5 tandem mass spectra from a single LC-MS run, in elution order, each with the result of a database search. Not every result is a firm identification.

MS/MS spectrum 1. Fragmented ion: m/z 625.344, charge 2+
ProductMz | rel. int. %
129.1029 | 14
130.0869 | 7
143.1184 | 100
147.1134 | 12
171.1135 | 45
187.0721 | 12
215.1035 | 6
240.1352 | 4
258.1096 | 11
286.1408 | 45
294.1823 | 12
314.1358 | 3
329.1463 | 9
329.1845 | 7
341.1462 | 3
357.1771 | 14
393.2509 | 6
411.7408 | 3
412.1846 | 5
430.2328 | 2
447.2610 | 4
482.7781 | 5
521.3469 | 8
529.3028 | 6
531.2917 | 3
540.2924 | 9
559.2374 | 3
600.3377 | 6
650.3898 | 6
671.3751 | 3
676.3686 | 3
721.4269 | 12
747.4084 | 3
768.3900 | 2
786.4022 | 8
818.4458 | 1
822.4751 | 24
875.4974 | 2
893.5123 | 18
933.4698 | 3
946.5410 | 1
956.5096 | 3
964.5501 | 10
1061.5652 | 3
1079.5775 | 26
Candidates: unknown
Neutral mass: 1248.673 Da

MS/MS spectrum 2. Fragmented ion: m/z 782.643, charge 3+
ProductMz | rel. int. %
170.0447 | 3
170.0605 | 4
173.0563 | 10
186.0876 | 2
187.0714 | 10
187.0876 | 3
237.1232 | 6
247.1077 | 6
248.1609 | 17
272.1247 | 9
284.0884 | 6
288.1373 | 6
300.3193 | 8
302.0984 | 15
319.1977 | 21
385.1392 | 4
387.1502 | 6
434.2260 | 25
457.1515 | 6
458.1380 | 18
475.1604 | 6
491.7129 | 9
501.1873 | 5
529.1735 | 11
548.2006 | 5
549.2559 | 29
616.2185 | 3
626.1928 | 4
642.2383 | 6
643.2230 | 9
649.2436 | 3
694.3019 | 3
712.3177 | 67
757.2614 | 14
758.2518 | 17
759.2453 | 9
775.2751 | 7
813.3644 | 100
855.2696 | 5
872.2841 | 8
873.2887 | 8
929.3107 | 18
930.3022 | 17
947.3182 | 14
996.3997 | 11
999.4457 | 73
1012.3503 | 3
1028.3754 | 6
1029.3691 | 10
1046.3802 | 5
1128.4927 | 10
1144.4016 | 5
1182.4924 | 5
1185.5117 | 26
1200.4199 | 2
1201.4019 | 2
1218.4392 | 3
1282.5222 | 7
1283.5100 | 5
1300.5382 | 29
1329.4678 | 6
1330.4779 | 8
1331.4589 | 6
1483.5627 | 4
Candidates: no reliable match
Neutral mass: 2344.907 Da

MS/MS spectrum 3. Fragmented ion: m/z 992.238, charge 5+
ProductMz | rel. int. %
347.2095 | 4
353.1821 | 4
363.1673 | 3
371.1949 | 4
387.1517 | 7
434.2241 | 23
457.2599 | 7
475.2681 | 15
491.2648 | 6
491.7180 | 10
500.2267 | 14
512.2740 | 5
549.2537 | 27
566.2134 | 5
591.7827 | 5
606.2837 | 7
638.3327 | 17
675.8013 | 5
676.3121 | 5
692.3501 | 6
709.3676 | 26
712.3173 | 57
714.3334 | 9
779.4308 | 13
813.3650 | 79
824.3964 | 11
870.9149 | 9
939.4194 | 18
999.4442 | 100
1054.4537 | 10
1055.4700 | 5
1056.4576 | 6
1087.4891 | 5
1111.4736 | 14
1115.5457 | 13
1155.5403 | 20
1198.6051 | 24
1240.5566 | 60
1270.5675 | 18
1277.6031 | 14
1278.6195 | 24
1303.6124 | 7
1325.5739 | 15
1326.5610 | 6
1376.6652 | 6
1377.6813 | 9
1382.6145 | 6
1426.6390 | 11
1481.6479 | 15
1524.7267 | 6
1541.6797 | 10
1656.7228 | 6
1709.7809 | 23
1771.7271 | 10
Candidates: no peptide assigned
Neutral mass: 4956.154 Da

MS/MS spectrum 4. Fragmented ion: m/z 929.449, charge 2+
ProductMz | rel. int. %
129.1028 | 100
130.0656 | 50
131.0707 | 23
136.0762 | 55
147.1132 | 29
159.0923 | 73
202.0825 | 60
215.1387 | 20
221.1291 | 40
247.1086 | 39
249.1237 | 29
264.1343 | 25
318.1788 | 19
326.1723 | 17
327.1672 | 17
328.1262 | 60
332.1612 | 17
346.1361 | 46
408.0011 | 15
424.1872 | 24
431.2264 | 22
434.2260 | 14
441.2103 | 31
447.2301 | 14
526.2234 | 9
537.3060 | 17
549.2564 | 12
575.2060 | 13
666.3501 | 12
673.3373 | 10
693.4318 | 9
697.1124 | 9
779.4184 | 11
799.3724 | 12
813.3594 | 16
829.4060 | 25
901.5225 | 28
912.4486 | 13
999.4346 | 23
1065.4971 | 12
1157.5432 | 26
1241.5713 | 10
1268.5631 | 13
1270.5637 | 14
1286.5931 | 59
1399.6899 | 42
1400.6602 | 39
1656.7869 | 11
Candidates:
1) NSGSIIENDVYENYLK (confident, 99%)
Calculated monoisotopic mass: 1856.8792 Da
Matched intensity: 46%
Protein's organism: Plasmodium falciparum
Neutral mass: 1856.883 Da
What each peak is: 129.1028 is y1-H2O, 136.0762 is imm. Y, 147.1132 is y1, 202.0825 is b2, 328.1262 is b4-H2O, 346.1361 is b4, 441.2103 is b5-H2O, 537.3060 is y4, 666.3501 is y5, 829.4060 is y6, 1157.5432 is y9, 1268.5631 is y10-H2O, 1286.5931 is y10, 1399.6899 is y11, 1656.7869 is y14

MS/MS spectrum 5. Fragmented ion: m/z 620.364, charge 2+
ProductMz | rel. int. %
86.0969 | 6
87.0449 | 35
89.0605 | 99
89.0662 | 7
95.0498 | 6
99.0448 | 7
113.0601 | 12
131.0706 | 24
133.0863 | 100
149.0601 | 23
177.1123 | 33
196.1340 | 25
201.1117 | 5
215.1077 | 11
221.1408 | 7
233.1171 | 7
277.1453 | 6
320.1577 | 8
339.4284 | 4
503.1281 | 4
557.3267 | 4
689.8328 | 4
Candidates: unidentified
Neutral mass: 1238.713 Da

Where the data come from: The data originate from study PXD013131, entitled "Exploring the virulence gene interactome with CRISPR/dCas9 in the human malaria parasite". Source species: Plasmodium falciparum 3D7. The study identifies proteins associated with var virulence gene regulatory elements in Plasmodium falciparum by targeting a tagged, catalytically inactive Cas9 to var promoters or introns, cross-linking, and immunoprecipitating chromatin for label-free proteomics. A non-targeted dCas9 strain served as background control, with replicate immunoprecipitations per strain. Sample details: strain: 3D7. Protein digestion was performed with trypsin. Run on Q Exactive HF-X, fragmented with HCD.